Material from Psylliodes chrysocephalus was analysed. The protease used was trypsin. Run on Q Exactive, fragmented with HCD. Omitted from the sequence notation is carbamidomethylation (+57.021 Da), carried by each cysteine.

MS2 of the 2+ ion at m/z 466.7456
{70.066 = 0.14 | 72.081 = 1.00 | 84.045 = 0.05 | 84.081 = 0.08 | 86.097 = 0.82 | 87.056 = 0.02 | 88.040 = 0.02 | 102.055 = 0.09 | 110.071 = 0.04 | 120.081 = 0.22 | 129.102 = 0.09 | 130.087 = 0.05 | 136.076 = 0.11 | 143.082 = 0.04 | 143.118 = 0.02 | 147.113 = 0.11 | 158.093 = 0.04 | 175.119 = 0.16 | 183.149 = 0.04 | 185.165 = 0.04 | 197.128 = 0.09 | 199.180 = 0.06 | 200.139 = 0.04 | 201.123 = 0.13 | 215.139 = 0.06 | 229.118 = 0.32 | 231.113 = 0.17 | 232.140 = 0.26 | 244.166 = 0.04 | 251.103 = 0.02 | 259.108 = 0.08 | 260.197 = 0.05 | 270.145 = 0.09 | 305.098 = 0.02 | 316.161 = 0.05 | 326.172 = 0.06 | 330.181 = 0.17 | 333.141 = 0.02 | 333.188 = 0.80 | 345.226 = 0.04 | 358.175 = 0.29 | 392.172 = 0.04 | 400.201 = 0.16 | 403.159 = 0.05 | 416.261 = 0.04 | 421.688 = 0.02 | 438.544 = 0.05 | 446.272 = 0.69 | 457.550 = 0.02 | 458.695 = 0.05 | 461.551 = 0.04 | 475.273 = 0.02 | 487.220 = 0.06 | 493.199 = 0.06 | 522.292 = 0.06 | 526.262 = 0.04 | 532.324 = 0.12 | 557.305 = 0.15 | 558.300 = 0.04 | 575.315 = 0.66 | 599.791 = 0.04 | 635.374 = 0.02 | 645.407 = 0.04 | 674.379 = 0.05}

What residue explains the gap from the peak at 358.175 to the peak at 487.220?
Observed difference: 129.045. Matching residue: glutamate (E). Residue mass: 129.043.

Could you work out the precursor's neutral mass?
With 1.00728 as the proton mass, (m/z − 1.00728) × 2 = 931.477 Da.

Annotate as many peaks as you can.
{"72.081": "immonium V", "84.045": "a1+", "86.097": "immonium L/I", "102.055": "immonium E", "120.081": "immonium F", "158.093": "y1-NH3+", "175.119": "y1+", "197.128": "internal IT-H2O", "201.123": "internal VE-CO", "215.139": "internal IT", "229.118": "internal VE", "231.113": "a2+", "232.140": "y2+", "259.108": "b2+", "316.161": "y3-NH3+", "330.181": "a3+", "333.188": "y3+", "358.175": "b3+", "446.272": "y4+", "487.220": "b4+", "557.305": "y5-H2O+", "575.315": "y5+", "674.379": "y6+"}

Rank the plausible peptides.
[-17.0265]-QFVEITGR
Reliability: firm
Also possible: none found